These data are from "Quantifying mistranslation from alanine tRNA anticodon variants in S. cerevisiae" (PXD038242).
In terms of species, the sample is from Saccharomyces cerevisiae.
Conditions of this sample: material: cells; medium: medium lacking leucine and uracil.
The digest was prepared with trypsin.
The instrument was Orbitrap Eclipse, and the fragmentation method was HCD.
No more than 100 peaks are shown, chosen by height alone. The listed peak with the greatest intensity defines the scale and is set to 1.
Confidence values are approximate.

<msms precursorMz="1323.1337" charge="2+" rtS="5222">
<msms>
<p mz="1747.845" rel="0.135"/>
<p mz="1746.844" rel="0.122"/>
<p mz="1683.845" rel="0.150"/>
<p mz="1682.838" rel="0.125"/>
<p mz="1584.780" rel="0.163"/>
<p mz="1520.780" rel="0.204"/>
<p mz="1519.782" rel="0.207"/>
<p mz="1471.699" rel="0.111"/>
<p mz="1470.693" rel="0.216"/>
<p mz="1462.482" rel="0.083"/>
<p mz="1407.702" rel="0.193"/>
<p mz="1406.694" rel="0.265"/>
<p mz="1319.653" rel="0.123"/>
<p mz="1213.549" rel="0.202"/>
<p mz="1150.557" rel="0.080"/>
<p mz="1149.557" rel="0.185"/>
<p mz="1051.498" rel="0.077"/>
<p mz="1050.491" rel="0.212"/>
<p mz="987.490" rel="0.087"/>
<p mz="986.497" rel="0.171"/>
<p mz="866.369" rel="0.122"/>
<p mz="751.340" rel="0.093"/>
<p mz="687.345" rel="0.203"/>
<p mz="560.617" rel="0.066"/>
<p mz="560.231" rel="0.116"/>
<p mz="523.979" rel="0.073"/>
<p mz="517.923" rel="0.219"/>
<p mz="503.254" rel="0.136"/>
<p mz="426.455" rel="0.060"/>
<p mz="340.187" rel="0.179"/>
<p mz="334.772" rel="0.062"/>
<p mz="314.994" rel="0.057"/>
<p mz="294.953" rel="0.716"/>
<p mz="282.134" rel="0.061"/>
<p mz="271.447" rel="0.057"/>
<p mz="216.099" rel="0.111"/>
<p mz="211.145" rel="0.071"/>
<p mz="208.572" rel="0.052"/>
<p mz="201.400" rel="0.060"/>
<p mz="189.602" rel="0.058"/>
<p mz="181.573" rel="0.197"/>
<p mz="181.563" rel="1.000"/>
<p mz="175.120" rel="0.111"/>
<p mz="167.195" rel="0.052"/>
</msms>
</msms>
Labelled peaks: 175.120 y1 | 216.099 a3 | 340.187 internal PLE | 503.254 y4 | 560.231 b6 | 687.345 y6-CH4SO | 751.340 y6 | 866.369 y7 | 986.497 y9-CH4SO | 1050.491 y9 | 1051.498 y9 13C | 1149.557 y10-CH4SO | 1150.557 y10-CH4SO 13C | 1213.549 y10 | 1319.653 y11-CH4SO | 1406.694 y12-CH4SO | 1407.702 y12-CH4SO 13C | 1470.693 y12 | 1471.699 y12 13C | 1519.782 y13-CH4SO | 1520.780 y13-CH4SO 13C | 1682.838 y14-CH4SO | 1683.845 y14-CH4SO 13C | 1746.844 y14 | 1747.845 y14 13C
Assignment: GADTNTPLEYLSK[Acetyl]YAIDM[Oxidation]TEQAR
Reliability: probable
Modifications: acetylation on K13 and oxidation on M18
Molecular formula: C113H177N29O42S
Precursor mass error: +7.6 ppm
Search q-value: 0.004
Protein: Heat shock protein 104 (HSP104, P31539)
Position in protein: 157-179
Taxon: Saccharomyces cerevisiae
Precursor neutral mass: 2644.253 Da